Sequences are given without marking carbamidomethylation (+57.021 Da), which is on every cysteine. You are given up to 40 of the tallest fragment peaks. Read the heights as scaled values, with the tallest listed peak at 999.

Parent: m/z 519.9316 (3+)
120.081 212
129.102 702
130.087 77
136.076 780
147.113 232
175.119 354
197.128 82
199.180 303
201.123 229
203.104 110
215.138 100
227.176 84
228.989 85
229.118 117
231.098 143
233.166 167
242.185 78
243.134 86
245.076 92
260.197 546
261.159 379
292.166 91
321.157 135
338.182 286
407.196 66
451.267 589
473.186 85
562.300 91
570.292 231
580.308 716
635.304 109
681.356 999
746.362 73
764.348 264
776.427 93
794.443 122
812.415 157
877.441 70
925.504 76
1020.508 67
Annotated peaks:
mz,ion
175.119,y1+ +R
338.182,y2+ +Y
451.267,y3+ +I
580.308,y4+ +E
681.356,y5+ +T
794.443,y6+ +L
292.166,b2+ +YK
407.196,b3+ +D
635.304,b5+ +LD
764.348,b6+ +E
321.157,y2-NH3+
562.300,y4-H2O+
776.427,y6-H2O+
1020.508,y8-H2O+
197.128,int LT-H2O
201.123,int DL-CO
203.104,int TE-CO
215.138,int LT
229.118,int DL
231.098,int TE
243.134,int EL
245.076,int DE
473.186,int DLDE
136.076,imm. Y
Leading candidate: YKDLDELTEIYR (98%)
Mods: none
Formula: C70H108N16O24
Theoretical neutral mass: 1556.7722 Da
Matched intensity: 63%
Bonds covered: 9 of 11
Neutral mass: 1556.773 Da
Order not shown by the fragments: Y1-K2, L4-D5

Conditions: The sample: organism: Metallosphaera javensis and Candidatus Micrarchaeota ARM-1; material: whole cells; treatment: co-culture with symbiont ARM-1. Enzyme used for proteolysis: trypsin. Spectra from Orbitrap Exploris 480, fragmentation method HCD.